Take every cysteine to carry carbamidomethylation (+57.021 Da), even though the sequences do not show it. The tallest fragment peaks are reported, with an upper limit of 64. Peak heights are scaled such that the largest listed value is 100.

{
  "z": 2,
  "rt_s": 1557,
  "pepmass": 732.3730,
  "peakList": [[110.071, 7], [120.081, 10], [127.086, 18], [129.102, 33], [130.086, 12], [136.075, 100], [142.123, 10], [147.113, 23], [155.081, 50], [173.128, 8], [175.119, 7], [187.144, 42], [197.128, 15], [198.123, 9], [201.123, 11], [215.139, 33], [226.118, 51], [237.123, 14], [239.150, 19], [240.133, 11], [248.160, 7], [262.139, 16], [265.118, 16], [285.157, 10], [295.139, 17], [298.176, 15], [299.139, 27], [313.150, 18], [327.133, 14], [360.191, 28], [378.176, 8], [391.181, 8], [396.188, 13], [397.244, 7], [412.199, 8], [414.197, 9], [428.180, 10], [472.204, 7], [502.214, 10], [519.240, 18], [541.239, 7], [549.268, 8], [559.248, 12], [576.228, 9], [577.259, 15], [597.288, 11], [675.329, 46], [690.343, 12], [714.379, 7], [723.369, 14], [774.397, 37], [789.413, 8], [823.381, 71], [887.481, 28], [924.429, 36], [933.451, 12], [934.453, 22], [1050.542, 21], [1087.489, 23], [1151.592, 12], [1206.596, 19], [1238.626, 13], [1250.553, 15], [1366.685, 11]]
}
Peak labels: 147.113 y1, 262.139 y2, 391.181 y3, 519.240 y4, 675.329 y6, 774.397 y7, 887.481 y8, 1050.542 y9, 1151.592 y10, 1238.626 y11, 1366.685 y13, 155.081 b2, 226.118 b3, 313.150 b4, 414.197 b5, 577.259 b6, 690.343 b7, 789.413 b8, 129.102 y1-H2O, 130.086 y1-NH3, 502.214 y4-NH3, 295.139 b4-H2O, 396.188 b5-H2O, 559.248 b6-H2O, 127.086 a2, 198.123 a3, 285.157 a4, 549.268 a6, 723.369 precursor-H2O++, 237.123 int. TY-CO, 265.118 int. TY, 472.204 int. VQED, 136.075 immonium Y
Leading candidate: PGASTYIVGVQEDK
Reliability: 0.99
Modifications: none
Intensity explained: 57%
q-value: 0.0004
Neutral mass: 1462.731 Da
Order not shown by the fragments: G9-V10

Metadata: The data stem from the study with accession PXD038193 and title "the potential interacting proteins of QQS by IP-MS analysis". Species of origin: Arabidopsis thaliana. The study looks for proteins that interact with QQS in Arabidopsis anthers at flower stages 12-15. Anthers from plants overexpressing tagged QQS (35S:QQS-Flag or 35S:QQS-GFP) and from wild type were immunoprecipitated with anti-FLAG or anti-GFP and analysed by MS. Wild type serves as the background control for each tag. Protein cleavage by trypsin. Setup: LTQ, HCD.